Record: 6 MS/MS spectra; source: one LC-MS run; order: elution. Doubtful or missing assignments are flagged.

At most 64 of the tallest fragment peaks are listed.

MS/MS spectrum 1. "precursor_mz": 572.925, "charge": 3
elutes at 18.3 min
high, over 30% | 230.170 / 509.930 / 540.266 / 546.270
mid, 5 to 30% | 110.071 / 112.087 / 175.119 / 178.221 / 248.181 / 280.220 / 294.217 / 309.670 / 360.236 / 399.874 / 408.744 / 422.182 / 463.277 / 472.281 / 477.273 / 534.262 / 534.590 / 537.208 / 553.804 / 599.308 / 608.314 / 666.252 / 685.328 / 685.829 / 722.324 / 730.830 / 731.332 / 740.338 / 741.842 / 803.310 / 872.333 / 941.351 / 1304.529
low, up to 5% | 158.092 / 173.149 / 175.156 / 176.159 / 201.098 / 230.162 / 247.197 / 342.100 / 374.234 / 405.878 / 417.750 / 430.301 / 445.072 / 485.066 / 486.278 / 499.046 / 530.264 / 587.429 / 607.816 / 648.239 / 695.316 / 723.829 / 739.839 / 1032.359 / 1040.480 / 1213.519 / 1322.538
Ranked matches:
1. [TMT6plex]-K[TMT6plex]C[Carbamidomethyl]S[Phospho]HEDC[Carbamidomethyl]SR (0.99)
Intensity explained: 40%
Protein match: Protein PML (Pml, Q60953)
Protein's organism: Mus musculus
Neutral mass: 1715.753 Da
Residues whose order the peaks leave open: C7-S8
Explained peaks: 540.266 = parent-H3PO4+++, 230.170 = whole tag, 422.182 = y3, 408.744 = b3-H3PO4++, 599.308 = b6-H3PO4++, 175.119 = y1, 477.273 = b4-H3PO4++, 803.310 = y6, 112.087 = imm R-NH3, 666.252 = y5, 872.333 = y7-H3PO4, 110.071 = imm H, 537.208 = y4, 294.217 = b1++, 648.239 = y5-H2O, 158.092 = y1-NH3, 374.234 = b2++, 1032.359 = y8-H3PO4, 587.429 = b1

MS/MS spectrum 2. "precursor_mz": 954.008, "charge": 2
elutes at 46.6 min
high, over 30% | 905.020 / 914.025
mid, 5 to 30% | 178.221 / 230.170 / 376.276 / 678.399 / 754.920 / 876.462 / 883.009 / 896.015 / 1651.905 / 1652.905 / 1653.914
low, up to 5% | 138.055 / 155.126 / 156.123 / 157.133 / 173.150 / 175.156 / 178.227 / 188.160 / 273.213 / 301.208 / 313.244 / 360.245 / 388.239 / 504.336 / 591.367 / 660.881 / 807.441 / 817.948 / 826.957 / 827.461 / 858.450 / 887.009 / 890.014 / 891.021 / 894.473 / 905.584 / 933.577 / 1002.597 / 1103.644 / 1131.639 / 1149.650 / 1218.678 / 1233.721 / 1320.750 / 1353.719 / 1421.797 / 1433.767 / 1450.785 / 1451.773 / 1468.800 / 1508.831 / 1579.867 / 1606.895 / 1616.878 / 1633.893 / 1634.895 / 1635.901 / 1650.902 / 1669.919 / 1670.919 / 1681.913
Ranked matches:
1. [TMT6plex]-ASTSK[TMT6plex]S[Phospho]ESSQK[TMT6plex] (0.98)
Intensity explained: 51%
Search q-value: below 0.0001
Protein match: Small ribosomal subunit protein eS6 (Rps6, P62754)
Protein's organism: Mus musculus
Neutral mass: 1906.001 Da
Residues whose order the peaks leave open: T3-K5
Explained peaks: 905.020 = parent-H3PO4++, 230.170 = whole tag, 376.276 = y1, 678.399 = y4, 754.920 = y10-H3PO4++, 876.462 = y6-H3PO4, 301.208 = b1, 1002.597 = b6-H3PO4, 807.441 = y5, 388.239 = b2, 933.577 = b5, 1131.639 = b7-H3PO4, 591.367 = y3, 1508.831 = y10-H3PO4, 905.584 = a5, 1433.767 = b10-H3PO4, 504.336 = y2, 273.213 = a1, 1320.750 = y8-H3PO4, 1421.797 = y9-H3PO4, 660.881 = y8-H3PO4++, 360.245 = a2, 1233.721 = y7-H3PO4, 1218.678 = b8-H3PO4

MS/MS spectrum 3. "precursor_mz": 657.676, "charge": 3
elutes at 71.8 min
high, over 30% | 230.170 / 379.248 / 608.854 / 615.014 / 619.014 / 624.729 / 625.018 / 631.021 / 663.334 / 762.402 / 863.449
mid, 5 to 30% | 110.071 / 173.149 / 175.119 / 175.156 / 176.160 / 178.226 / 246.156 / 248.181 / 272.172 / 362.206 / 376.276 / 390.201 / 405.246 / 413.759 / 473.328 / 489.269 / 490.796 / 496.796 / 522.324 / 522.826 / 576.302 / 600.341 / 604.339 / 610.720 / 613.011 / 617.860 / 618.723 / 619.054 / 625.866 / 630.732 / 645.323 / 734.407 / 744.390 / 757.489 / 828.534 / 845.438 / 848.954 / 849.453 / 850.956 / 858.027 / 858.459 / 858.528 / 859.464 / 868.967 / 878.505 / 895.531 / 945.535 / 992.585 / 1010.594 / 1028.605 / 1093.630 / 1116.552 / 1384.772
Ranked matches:
1. [TMT6plex]-C[Carbamidomethyl]VSSVTPSS[Phospho]PK[TMT6plex]QR (0.95)
Intensity explained: 40%
Protein match: Cilia- and flagella-associated protein 97 (Cfap97, Q6ZPR1)
Protein's organism: Mus musculus
Neutral mass: 1970.006 Da
Residues whose order the peaks leave open: P7-S9, P10-Q12
Explained peaks: 625.018 = parent-H3PO4+++, 230.170 = whole tag, 379.248 = y4++, 663.334 = b4, 762.402 = b5, 863.449 = b6, 175.119 = y1, 576.302 = b3, 1010.594 = y7-H3PO4, 390.201 = b1, 645.323 = b4-H2O, 489.269 = b2, 362.206 = a1, 413.759 = y5-H3PO4++, 734.407 = a5, 845.438 = b6-H2O, 744.390 = b5-H2O, 757.489 = y4, 1116.552 = b9-H3PO4, 1384.772 = y11-H3PO4

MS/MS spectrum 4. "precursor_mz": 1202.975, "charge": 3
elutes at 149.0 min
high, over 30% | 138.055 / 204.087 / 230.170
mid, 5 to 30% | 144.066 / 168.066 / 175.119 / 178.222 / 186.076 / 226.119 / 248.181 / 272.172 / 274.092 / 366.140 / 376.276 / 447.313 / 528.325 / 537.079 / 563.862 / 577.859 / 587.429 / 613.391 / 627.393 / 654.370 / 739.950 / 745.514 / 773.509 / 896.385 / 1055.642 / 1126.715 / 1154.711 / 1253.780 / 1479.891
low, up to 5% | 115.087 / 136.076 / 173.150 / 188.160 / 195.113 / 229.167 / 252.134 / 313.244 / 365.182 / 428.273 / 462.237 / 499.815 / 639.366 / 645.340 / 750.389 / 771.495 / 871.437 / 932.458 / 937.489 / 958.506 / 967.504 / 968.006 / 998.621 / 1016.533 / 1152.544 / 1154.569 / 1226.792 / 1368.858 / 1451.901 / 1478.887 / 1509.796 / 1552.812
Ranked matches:
1. [TMT6plex]-K[TMT6plex]WPQGVVPQPPPSTPATTEITTT[Phospho]PERPR (0.30)
2. [TMT6plex]-K[TMT6plex]WPQGVVPQPPPST[Phospho]PATTEITTTPERPR (0.25)
3. [TMT6plex]-K[TMT6plex]WPQGVVPQPPPS[Phospho]TPATTEITTTPERPR (0.15)
4. [TMT6plex]-K[TMT6plex]WPQGVVPQPPPSTPATTEITT[Phospho]TPERPR (0.05)
The site of the modification is ambiguous.
Neutral mass: 3605.903 Da
Explained peaks, taking the likeliest candidate: 230.170 = whole tag, 627.393 = b7++, 587.429 = b1, 577.859 = b6++, 528.325 = b5++, 1154.711 = b6, 773.509 = b2, 1253.780 = b7, 745.514 = a2, 654.370 = y5, 1126.715 = a6, 272.172 = y2, 175.119 = y1, 1055.642 = b5, 739.950 = b9++, 1479.891 = b9 M+1, 1478.887 = b9, 428.273 = y3, 968.006 = y18-H3PO4++ M+1, 998.621 = b4, 499.815 = b4++, 967.504 = y18-H3PO4++

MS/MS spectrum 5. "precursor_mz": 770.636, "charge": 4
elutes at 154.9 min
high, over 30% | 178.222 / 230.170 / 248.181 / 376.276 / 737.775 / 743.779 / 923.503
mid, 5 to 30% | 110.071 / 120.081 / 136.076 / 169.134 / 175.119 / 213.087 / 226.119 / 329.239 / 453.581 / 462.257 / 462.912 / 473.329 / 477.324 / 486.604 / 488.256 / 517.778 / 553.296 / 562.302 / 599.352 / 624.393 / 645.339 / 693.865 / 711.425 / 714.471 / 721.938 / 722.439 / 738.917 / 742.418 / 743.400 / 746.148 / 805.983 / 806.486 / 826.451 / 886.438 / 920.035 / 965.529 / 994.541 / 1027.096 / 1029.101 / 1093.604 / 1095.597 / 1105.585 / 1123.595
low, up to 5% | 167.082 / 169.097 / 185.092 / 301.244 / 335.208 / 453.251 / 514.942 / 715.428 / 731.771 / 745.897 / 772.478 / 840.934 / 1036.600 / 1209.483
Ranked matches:
1. [TMT6plex]-VPVSHTDSAPS[Phospho]PVGC[Carbamidomethyl]SVVAPDSFTK[TMT6plex] (0.70)
2. [TMT6plex]-VPVSHTDS[Phospho]APSPVGC[Carbamidomethyl]SVVAPDSFTK[TMT6plex] (0.20)
3. [TMT6plex]-VPVS[Phospho]HTDSAPSPVGC[Carbamidomethyl]SVVAPDSFTK[TMT6plex] (0.05)
The site of the modification is ambiguous.
Protein match: Histone-lysine N-methyltransferase KMT5B (Kmt5b, Q3U8K7)
Protein's organism: Mus musculus
Neutral mass: 3078.515 Da
Explained peaks, taking the likeliest candidate: 230.170 = whole tag, 923.503 = y6, 376.276 = y1, 1123.595 = b9, 645.339 = b11-H3PO4++, 711.425 = y4, 477.324 = y2, 110.071 = imm H, 553.296 = b9-H2O++, 329.239 = b1, 743.400 = b13-H3PO4++, 994.541 = y7, 562.302 = b9++, 746.148 = parent-H3PO4++++, 120.081 = imm F, 826.451 = y5, 462.257 = y6++, 1093.604 = y8, 1105.585 = b9-H2O, 1095.597 = a9, 624.393 = y3, 517.778 = b8-H2O++, 965.529 = b7, 693.865 = b12-H3PO4++, 301.244 = a1, 453.251 = y6-H2O++

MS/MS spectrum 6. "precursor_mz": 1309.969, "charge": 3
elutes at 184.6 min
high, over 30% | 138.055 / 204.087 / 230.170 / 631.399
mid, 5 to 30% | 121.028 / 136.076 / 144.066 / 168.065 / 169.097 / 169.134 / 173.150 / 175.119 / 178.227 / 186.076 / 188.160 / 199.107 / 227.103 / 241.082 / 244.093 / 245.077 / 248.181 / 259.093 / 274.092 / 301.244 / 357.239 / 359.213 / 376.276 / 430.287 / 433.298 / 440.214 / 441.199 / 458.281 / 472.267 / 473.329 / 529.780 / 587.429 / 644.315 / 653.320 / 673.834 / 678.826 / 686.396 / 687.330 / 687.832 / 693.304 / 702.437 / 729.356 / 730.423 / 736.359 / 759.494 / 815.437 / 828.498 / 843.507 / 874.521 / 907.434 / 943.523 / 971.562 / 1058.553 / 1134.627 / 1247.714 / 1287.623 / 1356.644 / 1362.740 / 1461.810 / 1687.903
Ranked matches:
1. [TMT6plex]-K[TMT6plex]GS[Phospho]DDDGGDSPVQDIDTPEVDLYQLQVNTLR (0.99)
Intensity explained: 42%
Protein match: Histone deacetylase complex subunit SAP30 (Sap30, O88574)
Protein's organism: Mus musculus
Neutral mass: 3926.885 Da
Residues whose order the peaks leave open: G2-D9, S10-T17, P18-E19, Q26-L30
Explained peaks: 230.170 = whole tag, 1687.903 = y14, 644.315 = b9-H3PO4++, 1247.714 = y10, 1362.740 = y11, 529.780 = b6-H3PO4++, 1287.623 = b9-H3PO4, 907.434 = b14-H3PO4++, 687.832 = b10-H3PO4++, 1134.627 = y9, 1058.553 = b6-H3PO4, 843.507 = y7, 175.119 = y1, 441.199 = int PEVD, 587.429 = b1, 971.562 = y8, 693.304 = b9++, 736.359 = b11-H3PO4++, 943.523 = b5-H3PO4, 472.267 = b5-H3PO4++, 357.239 = b3-H3PO4++, 440.214 = int PVQD, 136.076 = imm Y, 1461.810 = y12, 828.498 = b4-H3PO4, 730.423 = y6

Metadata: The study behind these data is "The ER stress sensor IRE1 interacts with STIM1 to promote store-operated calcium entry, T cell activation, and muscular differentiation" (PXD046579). Origin (species): Mus musculus. Protease for the digest: trypsin. Spectra were acquired by HCD fragmentation; the instrument was Orbitrap Fusion Lumos.